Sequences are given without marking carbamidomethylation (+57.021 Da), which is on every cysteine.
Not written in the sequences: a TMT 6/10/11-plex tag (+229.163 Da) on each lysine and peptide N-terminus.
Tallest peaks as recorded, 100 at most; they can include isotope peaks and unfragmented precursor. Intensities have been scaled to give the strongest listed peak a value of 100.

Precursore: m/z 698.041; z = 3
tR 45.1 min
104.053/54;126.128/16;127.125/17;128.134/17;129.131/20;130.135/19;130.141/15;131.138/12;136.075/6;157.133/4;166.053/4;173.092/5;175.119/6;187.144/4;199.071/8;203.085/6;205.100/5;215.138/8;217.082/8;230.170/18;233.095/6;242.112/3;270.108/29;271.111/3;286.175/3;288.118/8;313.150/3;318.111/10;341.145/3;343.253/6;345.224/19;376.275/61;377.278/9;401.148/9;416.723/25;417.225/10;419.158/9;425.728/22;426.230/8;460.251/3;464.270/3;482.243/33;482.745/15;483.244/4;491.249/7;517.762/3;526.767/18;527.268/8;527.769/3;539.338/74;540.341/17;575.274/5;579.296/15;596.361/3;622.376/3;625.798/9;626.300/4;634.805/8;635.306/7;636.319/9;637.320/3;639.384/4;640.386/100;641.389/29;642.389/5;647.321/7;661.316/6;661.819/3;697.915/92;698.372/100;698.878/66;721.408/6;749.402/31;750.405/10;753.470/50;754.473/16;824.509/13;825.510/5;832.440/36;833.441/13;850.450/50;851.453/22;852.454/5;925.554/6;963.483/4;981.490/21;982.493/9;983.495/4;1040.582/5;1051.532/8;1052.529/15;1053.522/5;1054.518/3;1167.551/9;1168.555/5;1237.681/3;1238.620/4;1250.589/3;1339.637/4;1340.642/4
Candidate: YADGLTMADTAITYK (confidence 0.99)
Formula: C88[13C]8H152N18[15N]2O29S
Bonds covered: 13 of 14
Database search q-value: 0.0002
Protein match: Glutamine synthetase (DQK91_03950, A0A6P1ZJN8)
Location: 202-216
Residues whose order the peaks leave open: Y1-A2
Interpreted peaks: Imm-M = 104.053; reporter = 126.128; reporter = 127.125; reporter = 128.134; reporter = 129.131; reporter = 130.135; reporter = 130.141; reporter = 131.138; Imm-Y = 136.075; internal-TA = 173.092; internal-LT-CO = 187.144; internal-DT-H2O = 199.071; internal-MA = 203.085; internal-TM-CO = 205.100; internal-LT = 215.138; internal-DT = 217.082; tag ion = 230.170; internal-TM = 233.095; internal-ADT-H2O = 270.108; internal-ADT-H2O isotope = 271.111; internal-TAI = 286.175; internal-ADT = 288.118; internal-MAD = 318.111; y1 = 376.275; y1 isotope = 377.278; internal-TMAD = 419.158; b2 = 464.270; y2 = 539.338; y2 isotope = 540.341; b3 = 579.296; y3-H2O = 622.376; b4 = 636.319; b4 isotope = 637.320; y3 = 640.386; y3 isotope = 641.389; y3 2nd isotope = 642.389; a5 = 721.408; b5 = 749.402; b5 isotope = 750.405; y4 = 753.470; y4 isotope = 754.473; y5 = 824.509; y5 isotope = 825.510; b6-H2O = 832.440; b6-H2O isotope = 833.441; b6 = 850.450; b6 isotope = 851.453; b6 2nd isotope = 852.454; y6 = 925.554; b7-H2O = 963.483; b7 = 981.490; b7 isotope = 982.493; b7 2nd isotope = 983.495; y7 = 1040.582; b8 = 1052.529; b9 = 1167.551; b9 isotope = 1168.555; b10-H2O = 1250.589; b11 = 1339.637; b11 isotope = 1340.642

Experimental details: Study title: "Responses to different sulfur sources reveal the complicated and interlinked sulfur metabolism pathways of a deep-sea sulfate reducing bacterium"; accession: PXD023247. organism=Oceanidesulfovibrio marinus. The sample was digested using trypsin. Instrument and fragmentation method: Q Exactive Plus, HCD.